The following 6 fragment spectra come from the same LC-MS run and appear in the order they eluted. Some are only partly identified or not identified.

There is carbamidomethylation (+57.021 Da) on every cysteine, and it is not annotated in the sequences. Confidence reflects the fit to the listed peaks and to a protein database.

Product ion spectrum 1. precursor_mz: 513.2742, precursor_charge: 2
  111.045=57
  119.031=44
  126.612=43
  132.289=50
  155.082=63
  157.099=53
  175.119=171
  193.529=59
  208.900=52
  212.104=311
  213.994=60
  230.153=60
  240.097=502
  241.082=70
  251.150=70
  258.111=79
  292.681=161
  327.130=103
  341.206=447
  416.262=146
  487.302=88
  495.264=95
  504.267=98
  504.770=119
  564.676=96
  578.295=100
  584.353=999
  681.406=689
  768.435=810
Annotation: 175.119 y1; 240.097 b2-H2O; 241.082 b2-NH3; 258.111 b2; 292.681 y6^2; 327.130 b3-H2O; 341.206 y7^2; 416.262 y4; 487.302 y5; 504.267 precursor-H2O^2; 504.770 precursor-H2O^2 iso1; 584.353 y6; 681.406 y7; 768.435 y8
Best match: QESPPAAAVR (0.99)
Precursor mass error: +3.6 ppm | Matched intensity: 79%

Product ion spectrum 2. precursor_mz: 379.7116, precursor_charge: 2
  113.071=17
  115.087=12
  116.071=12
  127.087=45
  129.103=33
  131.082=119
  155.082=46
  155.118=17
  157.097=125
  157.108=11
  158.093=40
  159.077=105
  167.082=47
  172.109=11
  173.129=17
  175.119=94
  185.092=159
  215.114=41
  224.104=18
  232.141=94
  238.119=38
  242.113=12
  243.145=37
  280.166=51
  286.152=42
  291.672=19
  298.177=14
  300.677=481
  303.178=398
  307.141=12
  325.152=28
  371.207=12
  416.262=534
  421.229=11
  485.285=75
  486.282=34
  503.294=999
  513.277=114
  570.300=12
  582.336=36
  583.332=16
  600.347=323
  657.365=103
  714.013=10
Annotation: 127.087 int GP-CO; 131.082 a2; 155.082 int GP; 157.097 int PS-CO; 157.108 y1-H2O; 158.093 y1-NH3; 159.077 b2; 167.082 int PS-H2O; 175.119 y1; 185.092 int PS; 215.114 y2-NH3; 224.104 int GPS-H2O; 232.141 y2; 238.119 b3-H2O; 242.113 int GPS; 243.145 y5-H2O^2; 280.166 int PSL-H2O; 286.152 y3-NH3; 291.672 y6-H2O^2; 298.177 int PSL; 300.677 y6^2; 303.178 y3; 325.152 b4-H2O; 416.262 y4; 485.285 y5-H2O; 503.294 y5; 582.336 y6-H2O; 600.347 y6; 657.365 y7
Best match: TGPSLAGR (0.99)
Precursor mass error: +0.5 ppm | Matched intensity: 92%

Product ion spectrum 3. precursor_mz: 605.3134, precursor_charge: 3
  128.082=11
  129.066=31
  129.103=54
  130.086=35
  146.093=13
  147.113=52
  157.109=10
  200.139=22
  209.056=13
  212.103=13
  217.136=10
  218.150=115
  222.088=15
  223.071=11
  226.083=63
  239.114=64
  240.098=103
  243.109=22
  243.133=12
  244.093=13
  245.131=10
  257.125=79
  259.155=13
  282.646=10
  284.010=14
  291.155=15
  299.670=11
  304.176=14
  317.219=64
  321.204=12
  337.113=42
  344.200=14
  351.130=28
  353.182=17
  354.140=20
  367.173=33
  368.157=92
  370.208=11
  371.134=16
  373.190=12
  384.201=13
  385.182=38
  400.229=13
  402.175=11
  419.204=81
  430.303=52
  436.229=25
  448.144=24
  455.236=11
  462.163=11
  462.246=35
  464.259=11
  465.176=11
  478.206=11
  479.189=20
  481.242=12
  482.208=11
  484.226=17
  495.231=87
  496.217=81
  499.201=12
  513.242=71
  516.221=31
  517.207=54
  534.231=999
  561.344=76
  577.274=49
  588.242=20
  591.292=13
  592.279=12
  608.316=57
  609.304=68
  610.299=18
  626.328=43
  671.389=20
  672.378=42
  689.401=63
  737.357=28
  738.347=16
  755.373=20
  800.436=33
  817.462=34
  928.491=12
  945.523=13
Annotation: 129.103 y1-H2O; 130.086 y1-NH3; 147.113 y1; 200.139 y2-H2O; 217.136 int ML-CO; 218.150 y2; 226.083 int EN-H2O; 239.114 b2-H2O; 240.098 b2-NH3; 243.109 int NQ; 243.133 int IE; 244.093 int EN; 245.131 int ML; 257.125 b2; 317.219 y3; 344.200 int MLV; 367.173 b3-H2O; 368.157 b3-NH3; 370.208 int QQI; 373.190 int QML; 385.182 b3; 430.303 y4; 495.231 b4-H2O; 496.217 b4-NH3; 513.242 b4; 516.221 int QQQM; 561.344 y5; 608.316 b5-H2O; 609.304 b5-NH3; 626.328 b5; 672.378 y6-NH3; 689.401 y6; 737.357 b6-H2O; 738.347 b6-NH3; 755.373 b6; 800.436 y7-NH3; 817.462 y7; 928.491 y8-NH3; 945.523 y8
Best match: QQQQIENQQQMLVAK (0.99)
Precursor mass error: +1.7 ppm | Matched intensity: 49%

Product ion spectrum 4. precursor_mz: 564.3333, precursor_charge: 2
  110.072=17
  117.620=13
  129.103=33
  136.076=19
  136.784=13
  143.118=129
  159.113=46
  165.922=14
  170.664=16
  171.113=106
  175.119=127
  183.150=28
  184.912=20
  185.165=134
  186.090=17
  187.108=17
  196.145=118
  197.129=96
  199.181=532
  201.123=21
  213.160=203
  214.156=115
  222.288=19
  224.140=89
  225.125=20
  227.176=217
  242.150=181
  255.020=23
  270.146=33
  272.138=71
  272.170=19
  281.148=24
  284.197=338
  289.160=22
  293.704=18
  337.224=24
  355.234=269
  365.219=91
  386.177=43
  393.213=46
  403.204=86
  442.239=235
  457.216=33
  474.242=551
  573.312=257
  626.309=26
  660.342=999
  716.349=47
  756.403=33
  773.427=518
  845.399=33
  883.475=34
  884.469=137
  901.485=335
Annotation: 143.118 int VA-CO; 159.113 int SV-CO; 171.113 int VA; 175.119 y1; 187.108 int SV; 199.181 a2; 201.123 int LS; 214.156 int IQ-CO; 227.176 b2; 242.150 int IQ; 272.138 y2-NH3; 289.160 y2; 337.224 b3-H2O; 355.234 b3; 386.177 y3-NH3; 403.204 y3; 442.239 y8-H2O^2; 457.216 y4-NH3; 474.242 y4; 573.312 y5; 660.342 y6; 756.403 y7-NH3; 773.427 y7; 883.475 y8-H2O; 901.485 y8
Best match: LIQLSVANNR (0.99)
Precursor mass error: +5.5 ppm | Matched intensity: 75%

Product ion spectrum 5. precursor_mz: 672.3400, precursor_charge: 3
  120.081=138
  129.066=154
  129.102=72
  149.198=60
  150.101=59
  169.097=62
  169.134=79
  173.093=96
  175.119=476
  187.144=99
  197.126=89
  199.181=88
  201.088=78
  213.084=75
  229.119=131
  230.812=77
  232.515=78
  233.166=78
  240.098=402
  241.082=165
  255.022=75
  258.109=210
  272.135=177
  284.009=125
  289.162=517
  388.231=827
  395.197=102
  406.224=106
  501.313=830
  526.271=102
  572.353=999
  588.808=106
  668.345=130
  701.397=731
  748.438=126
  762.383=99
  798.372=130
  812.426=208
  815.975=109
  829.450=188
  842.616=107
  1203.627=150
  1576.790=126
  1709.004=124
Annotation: 173.093 int EA-CO; 175.119 y1; 201.088 int EA; 229.119 b2; 240.098 int EQ-H2O; 258.109 int EQ; 272.135 y2-NH3; 289.162 y2; 388.231 y3; 406.224 y7-H2O^2; 501.313 y4; 572.353 y5; 701.397 y6; 812.426 y7-NH3; 829.450 y7
Best match: IDLENTLEQEQEALVNR with an M+1 precursor (0.60); IDLEN(+0.98)TLEQEQEALVNR (0.15); IDLENTLEQ(+0.98)EQEALVNR (0.10)

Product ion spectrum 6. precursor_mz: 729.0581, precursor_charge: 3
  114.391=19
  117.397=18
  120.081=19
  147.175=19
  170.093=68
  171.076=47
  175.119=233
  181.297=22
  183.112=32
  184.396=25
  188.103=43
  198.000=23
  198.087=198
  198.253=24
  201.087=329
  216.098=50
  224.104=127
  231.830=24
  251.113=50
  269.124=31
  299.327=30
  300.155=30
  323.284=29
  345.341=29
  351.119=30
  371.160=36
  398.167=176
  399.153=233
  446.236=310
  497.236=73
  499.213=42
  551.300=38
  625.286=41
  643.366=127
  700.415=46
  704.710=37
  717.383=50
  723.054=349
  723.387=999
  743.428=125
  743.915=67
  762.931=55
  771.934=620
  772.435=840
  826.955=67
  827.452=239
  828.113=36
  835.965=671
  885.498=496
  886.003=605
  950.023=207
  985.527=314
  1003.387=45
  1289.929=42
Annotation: 175.119 y1; 188.103 y3^2; 198.087 b2-H2O; 201.087 int AE; 216.098 b2; 269.124 b3-H2O; 300.155 int AEV; 398.167 b4-H2O; 399.153 b4-NH3; 446.236 y4; 497.236 b5-H2O; 551.300 y10^2; 643.366 y12^2; 723.054 precursor-H2O^3; 723.387 precursor-NH3^3; 743.428 y14^2; 762.931 y15-H2O^2; 771.934 y15^2; 772.435 y15^2 iso1; 826.955 y16-H2O^2; 827.452 y16-NH3^2; 835.965 y16^2; 885.498 y17^2; 886.003 y17^2 iso1; 950.023 y18^2
Best match: QSAEVQGSLALVSRALEAAER (0.99)
Precursor mass error: +1.2 ppm | Matched intensity: 84%

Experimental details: Taxon: Homo sapiens. The proteins underwent trypsin digestion. The fragments were produced by HCD.